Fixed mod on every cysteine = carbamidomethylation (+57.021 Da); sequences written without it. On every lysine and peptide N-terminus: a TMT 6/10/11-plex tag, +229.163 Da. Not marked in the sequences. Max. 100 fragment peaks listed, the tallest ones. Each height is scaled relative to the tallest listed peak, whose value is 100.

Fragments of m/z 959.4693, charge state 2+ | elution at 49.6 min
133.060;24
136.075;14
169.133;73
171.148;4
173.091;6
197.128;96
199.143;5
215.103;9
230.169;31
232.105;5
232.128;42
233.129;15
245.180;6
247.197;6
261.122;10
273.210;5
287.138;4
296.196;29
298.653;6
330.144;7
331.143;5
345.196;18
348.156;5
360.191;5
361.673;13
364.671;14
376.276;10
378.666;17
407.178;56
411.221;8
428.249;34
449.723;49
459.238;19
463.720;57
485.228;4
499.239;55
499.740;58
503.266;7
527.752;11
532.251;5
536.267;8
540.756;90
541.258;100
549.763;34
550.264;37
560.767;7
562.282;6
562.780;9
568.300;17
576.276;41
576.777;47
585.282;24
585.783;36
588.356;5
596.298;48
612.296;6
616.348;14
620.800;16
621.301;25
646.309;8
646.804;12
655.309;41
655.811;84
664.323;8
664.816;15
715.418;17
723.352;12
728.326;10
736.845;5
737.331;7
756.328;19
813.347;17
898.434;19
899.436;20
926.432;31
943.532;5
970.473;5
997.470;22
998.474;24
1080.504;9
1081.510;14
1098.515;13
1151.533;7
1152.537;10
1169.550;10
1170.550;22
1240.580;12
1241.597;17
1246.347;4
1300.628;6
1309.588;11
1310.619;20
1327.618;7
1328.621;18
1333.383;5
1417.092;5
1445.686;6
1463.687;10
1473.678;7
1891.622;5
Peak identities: y_1 (133.06) | imm Y (136.08) | int(PV-CO) (169.13) | int(VV-CO) (171.15) | int(AT) (173.09) | int(PV) (197.13) | int(VV) (199.14) | y_2-NH3 (215.10) | intact tag (230.17) | y_2 (232.13) | int(YP-CO) (233.13) | int(YP) (261.12) | int(PVV) (296.20) | int(SYP-H2O) (330.14) | int(CGL) (331.14) | b_1 (345.20) | int(SYP) (348.16) | int(YPV) (360.19) | y_4-NH3 (411.22) | y_4 (428.25) | b_2 (459.24) | b_8-H2O^2 (540.76) | b_8-H2O^2 13C (541.26) | b_8^2 (549.76) | b_8^2 13C (550.26) | a_3 (568.30) | b_9-H2O^2 (576.28) | b_9-H2O^2 13C (576.78) | b_9^2 (585.28) | b_3 (596.30) | b_10^2 (620.80) | b_11-H2O^2 (655.31) | b_12-H2O^2 (736.85) | b_12-NH3^2 (737.33) | b_4 (756.33) | b_5 (813.35) | a_6 (898.43) | a_6 13C (899.44) | b_6 (926.43) | b_7 (997.47) | b_7 13C (998.47) | b_8-H2O (1080.50) | b_8 (1098.52) | b_9-H2O (1151.53) | b_9-NH3 (1152.54) | b_9 (1169.55) | b_10 (1240.58) | b_11 (1327.62)
Top hit: DNHCGLATAASYPVVN - high, 99%
Mass error: -0.7 ppm
Bonds covered: 14 of 15
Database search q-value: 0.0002
Protein match: Procathepsin L (Ctsl, P06797)
Organism: Mus musculus
Measured neutral mass: 1916.924 Da
Order not fixed by the main ion series: P13-V14

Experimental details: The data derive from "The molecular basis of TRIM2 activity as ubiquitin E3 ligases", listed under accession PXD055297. The study's record names Homo sapiens and Mus musculus. The protease used was trypsin. The technique used to fragment the peptides was HCD.